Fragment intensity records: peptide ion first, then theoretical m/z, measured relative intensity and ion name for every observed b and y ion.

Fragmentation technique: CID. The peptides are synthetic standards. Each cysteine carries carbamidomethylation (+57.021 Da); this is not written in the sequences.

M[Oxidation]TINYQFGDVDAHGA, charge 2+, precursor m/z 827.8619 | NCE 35
249.090 → 50 b2; 284.135 → 30 y3; 355.172 → 50 y4
362.174 → 90 b3; 371.162 → 10 y8++; 470.199 → 170 y5
476.217 → 60 b4; 508.725 → 20 y10++; 569.268 → 140 y6
590.257 → 20 y11++; 639.281 → 240 b5; 647.278 → 40 y12++
684.295 → 90 y7; 703.820 → 90 y13++; 741.316 → 430 y8
754.827 → 100 b13++; 767.339 → 110 b6; 783.338 → 999 b14++
888.385 → 529 y9; 914.408 → 90 b7; 971.429 → 20 b8
1016.443 → 270 y10; 1086.456 → 80 b9; 1179.506 → 300 y11
1185.525 → 100 b10; 1293.549 → 440 y12; 1300.551 → 60 b11
1371.589 → 20 b12; 1406.634 → 100 y13

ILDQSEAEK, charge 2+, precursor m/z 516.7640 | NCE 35
227.175 → 220 b2; 342.202 → 50 b3; 347.193 → 30 y3
403.680 → 10 y7++; 460.222 → 50 y8++; 470.261 → 30 b4
476.235 → 30 y4; 563.267 → 90 y5; 691.326 → 90 y6
806.353 → 999 y7; 886.415 → 30 b8; 919.437 → 110 y8

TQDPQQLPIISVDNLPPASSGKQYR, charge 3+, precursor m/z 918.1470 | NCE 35
345.140 → 60 b3; 369.698 → 10 y6++; 466.241 → 10 y3
497.259 → 20 y9++; 545.786 → 130 y10++; 570.252 → 10 b5
602.328 → 20 y11++; 651.357 → 20 y5; 659.349 → 30 y12++
698.310 → 60 b6; 716.863 → 20 y13++; 738.389 → 30 y6
766.397 → 40 y14++; 809.913 → 140 y15++; 811.394 → 220 b7
825.421 → 50 y7; 866.455 → 80 y16++; 896.458 → 130 y8
908.447 → 40 b8; 971.523 → 959 y18++; 993.511 → 70 y9
1021.531 → 20 b9; 1028.065 → 340 y19++; 1090.564 → 170 y10
1092.095 → 170 y20++; 1134.615 → 40 b10; 1156.124 → 30 y21++
1203.648 → 30 y11; 1204.650 → 999 y22++; 1208.129 → 30 b23++
1221.647 → 10 b11; 1262.164 → 769 y23++; 1289.661 → 20 b24++
1317.691 → 30 y12; 1320.716 → 20 b12; 1435.743 → 10 b13
1662.870 → 20 b15

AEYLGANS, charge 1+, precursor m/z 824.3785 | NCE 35
348.151 → 50 y4; 364.150 → 160 b3; 461.235 → 290 y5
477.234 → 220 b4; 534.256 → 200 b5; 605.293 → 999 b6
624.299 → 480 y6; 719.336 → 739 b7

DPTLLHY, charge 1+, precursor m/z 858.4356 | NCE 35
319.140 → 180 y2; 427.219 → 20 b4; 432.224 → 80 y3
540.303 → 140 b5; 545.308 → 40 y4; 646.356 → 70 y5
677.362 → 380 b6; 743.409 → 999 y6

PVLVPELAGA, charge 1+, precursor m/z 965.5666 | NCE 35
310.213 → 30 b3; 409.281 → 80 b4; 506.334 → 20 b5
557.293 → 999 y6; 635.376 → 90 b6; 656.361 → 150 y7
748.460 → 360 b7; 769.445 → 80 y8; 819.497 → 839 b8
868.514 → 30 y9; 876.519 → 260 b9

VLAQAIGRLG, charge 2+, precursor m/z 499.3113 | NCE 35
189.123 → 100 y2; 213.160 → 130 b2; 284.197 → 50 b3
345.224 → 60 y3; 357.716 → 50 y7++; 393.235 → 220 y8++
402.246 → 649 y4; 405.253 → 999 b8++; 412.255 → 280 b4
461.795 → 739 b9++; 483.293 → 280 b5; 515.330 → 380 y5
586.367 → 330 y6; 596.377 → 200 b6; 653.398 → 130 b7
714.426 → 160 y7; 785.463 → 270 y8; 809.499 → 330 b8

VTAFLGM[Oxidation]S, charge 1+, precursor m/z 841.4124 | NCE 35
253.085 → 10 y2; 310.107 → 70 y3; 419.229 → 60 b4
423.191 → 320 y4; 532.313 → 460 b5; 570.259 → 549 y5
589.334 → 290 b6; 641.296 → 380 y6; 736.370 → 999 b7
742.344 → 40 y7

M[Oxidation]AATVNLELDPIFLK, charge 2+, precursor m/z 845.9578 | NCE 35
260.197 → 29 y2; 290.117 → 43 b3; 391.165 → 58 b4
407.265 → 159 y3; 490.233 → 101 b5; 601.345 → 14 y10++
604.276 → 101 b6; 617.402 → 956 y5; 650.879 → 29 y11++
701.403 → 87 y12++; 717.360 → 145 b7; 732.429 → 478 y6
736.922 → 72 y13++; 959.487 → 116 b9; 974.556 → 594 y8
1074.514 → 434 b10; 1087.640 → 333 y9; 1171.566 → 29 b11
1201.683 → 999 y10; 1284.650 → 159 b12; 1300.751 → 319 y11
1401.799 → 391 y12; 1431.719 → 72 b13; 1472.836 → 116 y13
1544.803 → 116 b14

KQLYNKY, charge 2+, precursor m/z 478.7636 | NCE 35
182.081 → 999 y1; 257.161 → 132 b2; 294.145 → 29 y4++
310.176 → 470 y2; 324.179 → 29 b5++; 370.245 → 529 b3
388.227 → 353 b6++; 414.716 → 103 y6++; 424.219 → 206 y3
533.308 → 279 b4; 587.282 → 353 y4; 647.351 → 338 b5
700.366 → 779 y5; 775.446 → 838 b6; 828.425 → 896 y6

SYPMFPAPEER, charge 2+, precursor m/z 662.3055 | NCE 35
479.196 → 20 b4; 530.257 → 20 y4; 537.258 → 999 y9++
626.264 → 130 b5; 698.347 → 230 y6; 794.354 → 10 b7
845.415 → 60 y7; 1073.508 → 40 y9

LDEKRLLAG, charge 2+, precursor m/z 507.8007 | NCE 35
229.118 → 80 b2; 260.160 → 10 y3; 329.224 → 40 y6++
358.161 → 30 b3; 378.224 → 20 b6++; 393.745 → 999 y7++
434.766 → 280 b7++; 451.259 → 519 y8++; 470.285 → 300 b8++
486.256 → 400 b4; 529.346 → 80 y5; 642.357 → 40 b5
657.441 → 160 y6; 755.441 → 110 b6; 786.483 → 90 y7
868.525 → 50 b7; 901.510 → 30 y8

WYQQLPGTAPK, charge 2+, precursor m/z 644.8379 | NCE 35
244.166 → 100 y2; 315.203 → 80 y3; 350.150 → 190 b2
406.237 → 20 y8++; 416.250 → 50 y4; 470.267 → 190 y9++
473.272 → 20 y5; 478.208 → 140 b3; 551.798 → 70 y10++
570.325 → 999 y6; 606.267 → 120 b4; 683.409 → 310 y7
719.351 → 460 b5; 811.467 → 320 y8; 816.404 → 30 b6
939.526 → 480 y9; 974.473 → 90 b8; 1045.510 → 180 b9
1102.589 → 30 y10; 1142.563 → 20 b10

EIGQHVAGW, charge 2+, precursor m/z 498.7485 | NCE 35
205.097 → 999 y1; 243.134 → 79 b2; 262.119 → 999 y2
333.156 → 210 y3; 368.193 → 13 b7++; 377.685 → 408 y7++
396.704 → 145 b8++; 428.214 → 13 b4; 432.224 → 66 y4
434.227 → 26 y8++; 565.273 → 26 b5; 569.283 → 118 y5
664.341 → 79 b6; 697.342 → 26 y6; 735.378 → 171 b7
754.363 → 368 y7; 792.400 → 631 b8